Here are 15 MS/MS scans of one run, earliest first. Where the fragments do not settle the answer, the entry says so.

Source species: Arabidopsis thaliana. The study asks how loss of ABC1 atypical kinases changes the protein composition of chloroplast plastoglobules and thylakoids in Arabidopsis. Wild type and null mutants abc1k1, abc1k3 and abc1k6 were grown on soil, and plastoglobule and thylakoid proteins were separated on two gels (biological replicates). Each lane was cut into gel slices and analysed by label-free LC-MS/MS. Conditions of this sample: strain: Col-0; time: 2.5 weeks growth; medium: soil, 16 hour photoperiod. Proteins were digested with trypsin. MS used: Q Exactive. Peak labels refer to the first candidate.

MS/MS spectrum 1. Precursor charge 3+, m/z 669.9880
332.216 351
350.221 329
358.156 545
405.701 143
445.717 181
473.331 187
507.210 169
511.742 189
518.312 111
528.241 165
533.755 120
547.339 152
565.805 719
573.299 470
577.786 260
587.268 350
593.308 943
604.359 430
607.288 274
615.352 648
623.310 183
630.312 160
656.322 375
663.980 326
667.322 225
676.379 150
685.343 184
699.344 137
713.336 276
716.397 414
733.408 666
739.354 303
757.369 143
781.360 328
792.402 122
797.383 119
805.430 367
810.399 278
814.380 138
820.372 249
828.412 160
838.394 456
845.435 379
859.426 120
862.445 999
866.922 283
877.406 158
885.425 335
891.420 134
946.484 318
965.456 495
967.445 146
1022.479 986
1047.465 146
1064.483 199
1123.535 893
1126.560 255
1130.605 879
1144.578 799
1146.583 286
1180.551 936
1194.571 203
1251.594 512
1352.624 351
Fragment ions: y3 (473.331); y4 (604.359); y5 (733.408); y6 (862.445); y7 (1022.479); y7++ (511.742); y8 (1123.535); y9 (1180.551); y10 (1251.594); y11 (1352.624); b3 (358.156); b6 (656.322); b7 (757.369); b8 (828.412); b9 (885.425); y6-NH3 (845.435); y16-NH3++ (967.445); b7-H2O (739.354); b8-H2O (810.399); b8-H2O++ (405.701); precursor-H2O+++ (663.980)
Hits:
  GHYLNATAGTC[Carbamidomethyl]EEMIK[Carbamidomethyl]R (0.70)

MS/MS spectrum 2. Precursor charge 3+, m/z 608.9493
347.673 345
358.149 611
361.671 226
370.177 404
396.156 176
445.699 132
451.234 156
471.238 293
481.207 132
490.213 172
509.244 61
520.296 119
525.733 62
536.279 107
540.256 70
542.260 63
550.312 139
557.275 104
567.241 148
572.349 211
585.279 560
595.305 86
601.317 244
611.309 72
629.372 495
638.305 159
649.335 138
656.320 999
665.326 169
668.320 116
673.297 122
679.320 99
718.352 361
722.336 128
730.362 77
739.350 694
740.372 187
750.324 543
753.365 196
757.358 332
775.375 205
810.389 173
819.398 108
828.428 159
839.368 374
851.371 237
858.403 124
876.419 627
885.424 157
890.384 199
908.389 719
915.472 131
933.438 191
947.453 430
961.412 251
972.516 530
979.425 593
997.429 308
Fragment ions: y4 (536.279); y5 (679.320); y6 (839.368); y8 (997.429); b3 (358.149); b4 (471.238); b5 (585.279); b6 (656.320); b7 (757.358); b9 (885.424); y7-CH4SO (876.419); y8-CH4SO (933.438); y8-H2O (979.425); y8-H2O++ (490.213); y9-H2O++ (525.733); b6-H2O (638.305); b7-H2O (739.350); b7-H2O++ (370.177); b8-H2O (810.389)
Hits:
  GHYLNATAGTC[Carbamidomethyl]E[Methyl]EM[Oxidation]IK (0.40)
  GHYLNATAGTC[Carbamidomethyl]E[Methyl]EM[Oxidation]LK (0.40)
  GHYLNATAGTC[Carbamidomethyl]EE[Methyl]M[Oxidation]IK (0.05)

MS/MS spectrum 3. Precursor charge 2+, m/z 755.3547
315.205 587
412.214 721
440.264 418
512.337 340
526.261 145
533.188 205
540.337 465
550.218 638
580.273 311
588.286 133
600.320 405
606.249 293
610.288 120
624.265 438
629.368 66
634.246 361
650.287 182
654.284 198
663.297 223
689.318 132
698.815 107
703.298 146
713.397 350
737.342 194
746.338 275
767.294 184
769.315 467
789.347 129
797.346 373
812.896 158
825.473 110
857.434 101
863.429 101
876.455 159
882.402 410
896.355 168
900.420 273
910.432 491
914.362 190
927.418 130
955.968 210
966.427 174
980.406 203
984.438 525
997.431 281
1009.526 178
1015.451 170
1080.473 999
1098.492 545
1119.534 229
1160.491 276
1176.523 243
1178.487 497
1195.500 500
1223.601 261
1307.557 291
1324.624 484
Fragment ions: y3 (315.205); y6 (600.320); y7 (713.397); y8 (876.455); y9 (1015.451); y10 (1178.487); y11++ (663.297); y12++ (698.815); b5 (634.246); b10 (1195.500); y4-NH3 (412.214); y5-NH3 (526.261); y9-H2O (997.431); y10-H2O (1160.491); y11-H2O (1307.557); y11-H2O++ (654.284); precursor-H2O++ (746.338)
Hits:
  LAFYDYIGNNPAK with an aluminium ion in place of three protons (+23.958 Da); the site is not settled (0.90)

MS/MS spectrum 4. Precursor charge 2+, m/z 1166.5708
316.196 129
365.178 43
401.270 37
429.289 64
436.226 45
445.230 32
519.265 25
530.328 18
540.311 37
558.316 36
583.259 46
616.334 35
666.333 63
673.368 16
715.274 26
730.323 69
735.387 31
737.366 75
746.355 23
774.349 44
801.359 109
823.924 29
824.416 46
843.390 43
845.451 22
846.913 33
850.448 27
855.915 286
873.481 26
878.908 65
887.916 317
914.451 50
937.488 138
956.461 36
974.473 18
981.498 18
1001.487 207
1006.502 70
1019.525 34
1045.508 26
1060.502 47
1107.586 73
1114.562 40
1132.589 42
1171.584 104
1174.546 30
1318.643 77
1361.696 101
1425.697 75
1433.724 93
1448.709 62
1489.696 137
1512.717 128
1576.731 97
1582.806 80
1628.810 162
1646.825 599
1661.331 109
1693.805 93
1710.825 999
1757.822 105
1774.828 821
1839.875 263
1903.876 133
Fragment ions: y5 (583.259); y6 (730.323); y7 (801.359); y8 (914.451); y9 (1001.487); y10 (1114.562); y11 (1171.584); y12 (1318.643); y14 (1489.696); y15 (1576.731); y17 (1774.828); y17++ (887.916); y18 (1903.876); b5 (558.316); y14-CH4SO (1425.697); y15-CH4SO (1512.717); y17-CH4SO (1710.825); y17-NH3 (1757.822); y17-CH4SO++ (855.915); y17-H2O++ (878.908); y18-CH4SO (1839.875); b5-H2O (540.311)
Hits:
  TTLIEPTSGNM[Oxidation]GISLAFM[Dioxidation]AAMK (0.50)
  TTLIEPTSGNM[Oxidation]GISLAFMAAM[Dioxidation]K (0.40)

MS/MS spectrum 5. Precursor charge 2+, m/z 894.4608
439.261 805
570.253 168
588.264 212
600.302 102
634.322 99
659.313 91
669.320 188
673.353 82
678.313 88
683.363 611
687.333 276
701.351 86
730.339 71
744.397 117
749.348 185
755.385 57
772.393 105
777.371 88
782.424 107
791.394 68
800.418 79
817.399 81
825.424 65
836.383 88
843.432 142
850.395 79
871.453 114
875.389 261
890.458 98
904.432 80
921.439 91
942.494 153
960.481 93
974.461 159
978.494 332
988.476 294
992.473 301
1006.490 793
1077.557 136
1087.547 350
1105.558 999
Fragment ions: y6 (683.363); y7 (782.424); b6 (634.322); b7 (749.348); b8 (836.383); b10 (1006.490); b11 (1105.558); b9-H2O (875.389); b10-H2O (988.476); b11-H2O (1087.547); a10 (978.494); a11 (1077.557)
Hits:
  YAAISQDSGLVPIVEPE (0.90)

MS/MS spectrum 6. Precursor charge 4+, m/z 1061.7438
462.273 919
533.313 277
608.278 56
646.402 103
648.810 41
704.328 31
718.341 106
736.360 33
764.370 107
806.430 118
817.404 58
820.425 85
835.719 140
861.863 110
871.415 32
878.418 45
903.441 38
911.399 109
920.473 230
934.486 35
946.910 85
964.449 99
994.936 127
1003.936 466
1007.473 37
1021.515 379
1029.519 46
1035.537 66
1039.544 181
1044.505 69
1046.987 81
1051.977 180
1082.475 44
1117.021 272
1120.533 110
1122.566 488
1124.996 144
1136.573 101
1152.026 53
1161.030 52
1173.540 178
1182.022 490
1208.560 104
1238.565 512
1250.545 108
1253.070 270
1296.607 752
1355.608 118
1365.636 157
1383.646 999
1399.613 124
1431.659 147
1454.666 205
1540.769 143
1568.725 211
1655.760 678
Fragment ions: y4 (462.273); y5 (533.313); y6 (646.402); y8 (934.486); y9 (1035.537); y10 (1136.573); y11 (1296.607); y11++ (648.810); y12 (1383.646); y13 (1454.666); y14 (1568.725); y15 (1655.760); b7 (718.341); b8 (817.404); b9 (964.449); b11 (1120.533); b21++ (1124.996); b22++ (1182.022); b23++ (1238.565); y12-H2O (1365.636); int PTYVM[Oxidation] (608.278)
Hits:
  GADIPTYVM[Oxidation]GVNEQDYGHDVANIISNASC[Carbamidomethyl]TTNC[Propionamide]LAPFAK (0.70)

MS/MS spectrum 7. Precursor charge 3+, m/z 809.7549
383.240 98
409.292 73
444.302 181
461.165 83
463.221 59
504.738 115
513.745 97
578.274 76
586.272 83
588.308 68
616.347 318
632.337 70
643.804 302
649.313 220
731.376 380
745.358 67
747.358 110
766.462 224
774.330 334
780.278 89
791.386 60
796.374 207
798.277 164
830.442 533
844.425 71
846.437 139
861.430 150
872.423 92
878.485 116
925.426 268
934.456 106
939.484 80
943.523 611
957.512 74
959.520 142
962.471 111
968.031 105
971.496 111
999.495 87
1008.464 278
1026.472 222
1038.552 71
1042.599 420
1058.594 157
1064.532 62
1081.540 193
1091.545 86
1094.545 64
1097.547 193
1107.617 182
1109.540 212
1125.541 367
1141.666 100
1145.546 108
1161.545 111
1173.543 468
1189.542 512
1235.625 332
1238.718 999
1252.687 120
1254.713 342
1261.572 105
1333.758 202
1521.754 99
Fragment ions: y4 (444.302); y6 (616.347); y7 (731.376); y8 (830.442); y9 (943.523); y10 (1042.599); y11 (1141.666); y12 (1254.713); b5 (649.313); b6 (796.374); b7 (925.426); b7++ (463.221); b8 (1026.472); b8++ (513.745); b9 (1173.543); b10++ (643.804); b7-CH4SO (861.430); b8-H2O (1008.464); b8-H2O++ (504.738); b9-H2O++ (578.274); a9 (1145.546)
Hits:
  RM[Oxidation]PTFFETFP[Oxidation]VVLVDGDGIVR (0.60)
  RMP[Oxidation]TFFETFP[Oxidation]VVLVDGDGIVR (0.10)

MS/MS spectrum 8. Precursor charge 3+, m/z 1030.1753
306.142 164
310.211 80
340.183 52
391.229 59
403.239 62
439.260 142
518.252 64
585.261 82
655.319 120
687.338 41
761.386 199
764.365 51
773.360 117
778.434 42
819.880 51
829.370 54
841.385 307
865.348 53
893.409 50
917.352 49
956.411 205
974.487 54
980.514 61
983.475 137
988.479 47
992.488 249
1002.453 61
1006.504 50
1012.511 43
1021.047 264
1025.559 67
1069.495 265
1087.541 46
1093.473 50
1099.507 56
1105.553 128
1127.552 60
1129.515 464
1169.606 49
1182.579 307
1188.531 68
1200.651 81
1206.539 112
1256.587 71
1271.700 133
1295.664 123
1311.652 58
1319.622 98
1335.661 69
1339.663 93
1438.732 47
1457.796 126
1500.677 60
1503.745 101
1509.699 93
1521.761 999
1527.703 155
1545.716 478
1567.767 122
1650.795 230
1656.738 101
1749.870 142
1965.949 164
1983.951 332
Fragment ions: y4 (518.252); y5 (655.319); y7 (841.385); y8 (956.411); y9 (1069.495); y10 (1182.579); y11 (1295.664); y13 (1521.761); y13++ (761.386); y14 (1650.795); y15 (1749.870); y17++ (980.514); y24++ (1335.661); b3 (306.142); b9 (917.352); b11 (1129.515); b13 (1339.663); b14 (1438.732); b15 (1567.767); y13-H2O (1503.745); y18-H2O++ (1021.047); a13 (1311.652); int PIVE (439.260)
Hits:
  YAAISQDSGLVPIVEPEILLDGEHDIDR and an aluminium ion in place of three protons (+23.958 Da), position not fixed by the fragments (0.90)

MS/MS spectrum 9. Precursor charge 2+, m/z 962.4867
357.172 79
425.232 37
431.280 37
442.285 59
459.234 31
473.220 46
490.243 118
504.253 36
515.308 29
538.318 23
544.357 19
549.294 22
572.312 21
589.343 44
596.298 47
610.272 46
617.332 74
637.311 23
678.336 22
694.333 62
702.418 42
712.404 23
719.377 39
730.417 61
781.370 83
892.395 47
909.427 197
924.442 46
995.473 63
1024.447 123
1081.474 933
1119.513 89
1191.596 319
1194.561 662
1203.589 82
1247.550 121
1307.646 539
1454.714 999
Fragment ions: y3 (490.243); y4 (637.311); y5 (694.333); y6 (781.370); y7 (909.427); y8 (1024.447); y9 (1081.474); y10 (1194.561); y11 (1307.646); y12 (1454.714); b6 (617.332); b7 (730.417); y3-NH3 (473.220); y7-NH3 (892.395); b7-H2O (712.404); a7 (702.418)
Hits:
  GELGIFLIGDQSGFPW[Dioxidation]R (0.85)

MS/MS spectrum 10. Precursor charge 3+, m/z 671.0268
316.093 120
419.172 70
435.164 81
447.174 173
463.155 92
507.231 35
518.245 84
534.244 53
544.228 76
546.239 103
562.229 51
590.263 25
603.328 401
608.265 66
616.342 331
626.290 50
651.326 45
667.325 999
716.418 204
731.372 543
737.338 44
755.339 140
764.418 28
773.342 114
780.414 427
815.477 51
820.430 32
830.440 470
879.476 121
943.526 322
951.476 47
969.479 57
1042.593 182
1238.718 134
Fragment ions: y6 (616.342); y7 (731.372); y8 (830.440); y9 (943.526); y10 (1042.593); y12 (1238.718); b5 (626.290); b8 (969.479); b4-H2O (507.231); b6-H2O (755.339); b8-H2O (951.476)
Hits:
  TFFETFPVVLVDGDGIVR (0.90)

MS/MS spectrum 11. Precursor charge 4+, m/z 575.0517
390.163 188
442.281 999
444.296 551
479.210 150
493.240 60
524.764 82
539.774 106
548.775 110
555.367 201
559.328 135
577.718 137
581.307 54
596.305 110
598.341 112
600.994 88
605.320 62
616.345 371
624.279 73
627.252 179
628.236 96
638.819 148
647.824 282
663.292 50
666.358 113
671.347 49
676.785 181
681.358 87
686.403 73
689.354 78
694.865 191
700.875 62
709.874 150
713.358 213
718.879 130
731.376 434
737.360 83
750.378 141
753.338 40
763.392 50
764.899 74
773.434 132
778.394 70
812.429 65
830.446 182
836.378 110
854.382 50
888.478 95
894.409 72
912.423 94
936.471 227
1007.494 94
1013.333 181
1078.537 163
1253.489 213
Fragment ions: y4 (442.281); y5 (555.367); y6 (686.403); y7 (773.434); y8 (912.423); y10++ (548.775); y11++ (605.320); b4 (479.210); b6 (689.354); y8-H2O (894.409); y9-H2O (1007.494); y10-H2O (1078.537); y10-H2O++ (539.774); y11-H2O++ (596.305); y13-H2O++ (681.358); b6-H2O (671.347)
Hits:
  SVYEPLQTGLIAIDSMIPIGR with an aluminium ion in place of three protons (+23.958 Da); the site is not settled (0.40)

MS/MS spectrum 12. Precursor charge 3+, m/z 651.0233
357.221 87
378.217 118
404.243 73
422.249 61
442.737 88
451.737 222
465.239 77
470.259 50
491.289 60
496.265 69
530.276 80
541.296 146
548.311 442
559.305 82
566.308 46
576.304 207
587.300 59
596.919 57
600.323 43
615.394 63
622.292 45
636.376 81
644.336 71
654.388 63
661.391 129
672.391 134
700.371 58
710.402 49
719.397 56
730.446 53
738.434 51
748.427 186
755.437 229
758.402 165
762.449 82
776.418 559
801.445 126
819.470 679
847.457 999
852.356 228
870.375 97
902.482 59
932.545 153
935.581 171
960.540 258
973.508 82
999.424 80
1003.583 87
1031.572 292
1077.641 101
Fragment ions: y4 (404.243); y5 (491.289); y6 (548.311); y7 (661.391); y8 (776.418); y9 (847.457); y10 (960.540); y11 (1031.572); b6 (559.305); b7 (672.391); y8-H2O (758.402); b5-H2O (470.259); b6-H2O (541.296); b7-H2O (654.388); b8-H2O (755.437); b9-H2O (902.482); b10-H2O (973.508)
Hits:
  TTLTAALTM[Oxidation]ALAS[Formyl]IGSSVAK (0.90)

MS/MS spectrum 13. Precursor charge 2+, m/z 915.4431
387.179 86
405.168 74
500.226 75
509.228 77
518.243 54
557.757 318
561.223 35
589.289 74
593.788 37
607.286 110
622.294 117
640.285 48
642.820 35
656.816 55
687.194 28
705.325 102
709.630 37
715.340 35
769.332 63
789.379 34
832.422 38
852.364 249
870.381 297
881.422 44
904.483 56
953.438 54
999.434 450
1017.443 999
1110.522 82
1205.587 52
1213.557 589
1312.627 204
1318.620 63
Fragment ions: y4 (405.168); y5 (518.243); b5 (640.285); b6 (769.332); b7 (870.381); b8 (1017.443); b10 (1213.557); b11 (1312.627); y5-H2O (500.226); b6-CH4SO (705.325); b7-H2O (852.364); b8-H2O (999.434); int PTFFE (622.294)
Hits:
  M[Oxidation]PTFFETFPVVLVDGD (0.85)

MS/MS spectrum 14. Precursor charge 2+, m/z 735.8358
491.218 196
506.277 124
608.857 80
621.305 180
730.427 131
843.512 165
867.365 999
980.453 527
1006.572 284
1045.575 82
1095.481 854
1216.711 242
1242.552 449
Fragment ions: y3 (506.277); y4 (621.305); y6 (867.365); y7 (980.453); y8 (1095.481); y9 (1242.552); b4 (491.218)
Hits:
  DLFDIMDDW[Dioxidation]LR (0.85)

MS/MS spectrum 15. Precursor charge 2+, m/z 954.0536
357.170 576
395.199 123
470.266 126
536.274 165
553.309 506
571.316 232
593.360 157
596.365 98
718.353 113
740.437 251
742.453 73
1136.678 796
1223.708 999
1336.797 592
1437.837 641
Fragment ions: y5 (593.360); y6 (740.437); y10 (1136.678); y11 (1223.708); y12 (1336.797); y13 (1437.837); b4 (470.266); b5 (571.316)
Hits:
  [Formyl]-ITNLTLSPSVIFGYLLK (0.30)
  IT[Formyl]NLTLSPSVIFGYLLK (0.10)